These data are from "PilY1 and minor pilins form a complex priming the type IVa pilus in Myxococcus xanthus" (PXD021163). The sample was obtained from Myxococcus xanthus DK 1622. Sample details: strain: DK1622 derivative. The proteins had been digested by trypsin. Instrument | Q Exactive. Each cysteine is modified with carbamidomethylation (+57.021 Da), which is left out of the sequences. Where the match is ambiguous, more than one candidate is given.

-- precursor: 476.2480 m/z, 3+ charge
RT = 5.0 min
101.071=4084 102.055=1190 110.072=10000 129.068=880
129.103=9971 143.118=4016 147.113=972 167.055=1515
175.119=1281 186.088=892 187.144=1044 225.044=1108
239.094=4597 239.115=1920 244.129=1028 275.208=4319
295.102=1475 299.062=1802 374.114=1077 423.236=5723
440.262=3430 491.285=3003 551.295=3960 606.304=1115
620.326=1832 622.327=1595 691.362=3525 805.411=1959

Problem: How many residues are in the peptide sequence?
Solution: 13 residues.

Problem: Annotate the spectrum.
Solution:
147.113  y1 +K
275.208  y2 +K
491.285  y4 +TD
620.326  y5 +E
691.362  y6 +A
805.411  y7 +N
239.115  b2 +HT
423.236  b4 +IA
551.295  b5 +Q
622.327  b6 +A
129.103  y1-H2O
186.088  internal-AN
244.129  internal-DK
101.071  Q immonium
102.055  E immonium
110.072  H immonium

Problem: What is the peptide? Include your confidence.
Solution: HTIAQANAETDKK
Certainty: confident

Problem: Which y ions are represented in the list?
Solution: y1, y2, y4, y5, y6 and y7.

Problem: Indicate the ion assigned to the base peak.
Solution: The peak at m/z 110.072 is assigned to H immonium, which represents the immonium ion of histidine.

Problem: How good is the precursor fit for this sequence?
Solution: Using the theoretical m/z of 476.2477, one obtains an error of +0.7 ppm.

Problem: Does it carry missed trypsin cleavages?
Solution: 1; cleavage was missed after K12.